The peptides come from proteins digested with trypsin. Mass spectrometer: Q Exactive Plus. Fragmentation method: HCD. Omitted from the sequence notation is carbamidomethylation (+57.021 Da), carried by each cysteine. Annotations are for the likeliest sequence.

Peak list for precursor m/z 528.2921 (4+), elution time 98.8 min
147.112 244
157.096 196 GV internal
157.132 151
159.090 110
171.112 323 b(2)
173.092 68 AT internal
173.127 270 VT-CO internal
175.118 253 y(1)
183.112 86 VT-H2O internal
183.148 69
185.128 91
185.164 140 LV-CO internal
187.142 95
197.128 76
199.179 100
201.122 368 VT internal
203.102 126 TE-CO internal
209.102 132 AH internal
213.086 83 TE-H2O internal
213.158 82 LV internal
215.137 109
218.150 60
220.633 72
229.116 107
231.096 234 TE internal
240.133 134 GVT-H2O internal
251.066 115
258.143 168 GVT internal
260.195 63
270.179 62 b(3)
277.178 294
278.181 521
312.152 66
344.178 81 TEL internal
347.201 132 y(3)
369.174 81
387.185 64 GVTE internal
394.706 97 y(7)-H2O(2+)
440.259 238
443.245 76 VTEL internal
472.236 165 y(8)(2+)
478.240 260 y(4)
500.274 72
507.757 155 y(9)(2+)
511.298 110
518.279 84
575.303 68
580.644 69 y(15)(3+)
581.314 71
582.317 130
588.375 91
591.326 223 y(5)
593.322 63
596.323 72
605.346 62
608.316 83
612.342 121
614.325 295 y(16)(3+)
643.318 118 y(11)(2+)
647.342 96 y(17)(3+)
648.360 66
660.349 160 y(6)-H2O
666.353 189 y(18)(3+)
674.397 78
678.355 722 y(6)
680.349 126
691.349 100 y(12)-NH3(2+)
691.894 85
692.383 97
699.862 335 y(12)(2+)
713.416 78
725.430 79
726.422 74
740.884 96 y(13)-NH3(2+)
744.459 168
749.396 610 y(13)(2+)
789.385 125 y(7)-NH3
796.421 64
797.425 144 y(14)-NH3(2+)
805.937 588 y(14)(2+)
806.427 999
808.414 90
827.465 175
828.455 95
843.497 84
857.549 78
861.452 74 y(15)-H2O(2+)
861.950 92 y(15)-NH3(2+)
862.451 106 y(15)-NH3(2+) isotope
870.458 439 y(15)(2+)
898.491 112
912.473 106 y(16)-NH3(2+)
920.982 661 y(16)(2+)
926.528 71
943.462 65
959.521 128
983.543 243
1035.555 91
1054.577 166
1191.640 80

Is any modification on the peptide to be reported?
The answer is no.

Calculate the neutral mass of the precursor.
Using (m/z − 1.00728) × 4, the mass is 2109.139 Da.

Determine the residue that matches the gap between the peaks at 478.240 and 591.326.
Delta = 113.086; match: leucine or isoleucine (L/I) (residue mass 113.084).

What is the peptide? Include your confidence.
IGVTELVLRDAHQSLMATR
Estimated confidence: secure, 99%